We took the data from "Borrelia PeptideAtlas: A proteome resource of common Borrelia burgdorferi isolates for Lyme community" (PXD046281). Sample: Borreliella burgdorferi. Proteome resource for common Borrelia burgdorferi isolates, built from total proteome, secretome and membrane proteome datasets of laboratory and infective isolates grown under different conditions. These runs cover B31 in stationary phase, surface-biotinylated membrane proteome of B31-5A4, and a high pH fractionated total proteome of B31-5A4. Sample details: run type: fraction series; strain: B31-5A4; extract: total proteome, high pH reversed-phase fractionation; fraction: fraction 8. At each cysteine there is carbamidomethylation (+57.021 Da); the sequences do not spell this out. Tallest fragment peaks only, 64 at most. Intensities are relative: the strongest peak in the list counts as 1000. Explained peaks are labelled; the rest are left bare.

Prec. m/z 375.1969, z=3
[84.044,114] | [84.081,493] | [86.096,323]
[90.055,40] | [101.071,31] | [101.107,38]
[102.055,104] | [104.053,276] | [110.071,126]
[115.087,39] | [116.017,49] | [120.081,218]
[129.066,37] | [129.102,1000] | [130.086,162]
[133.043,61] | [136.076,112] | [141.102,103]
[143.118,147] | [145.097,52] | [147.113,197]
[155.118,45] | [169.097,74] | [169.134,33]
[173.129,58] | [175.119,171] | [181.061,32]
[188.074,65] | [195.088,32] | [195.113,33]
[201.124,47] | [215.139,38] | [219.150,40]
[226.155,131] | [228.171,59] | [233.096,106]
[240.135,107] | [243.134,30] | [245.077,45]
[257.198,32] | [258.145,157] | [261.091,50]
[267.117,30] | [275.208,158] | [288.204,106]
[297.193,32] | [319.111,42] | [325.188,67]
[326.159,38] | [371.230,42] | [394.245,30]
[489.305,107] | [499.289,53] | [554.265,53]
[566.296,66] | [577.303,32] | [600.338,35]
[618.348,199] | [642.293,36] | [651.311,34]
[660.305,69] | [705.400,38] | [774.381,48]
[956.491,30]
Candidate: not identified
Measured neutral mass: 1122.569 Da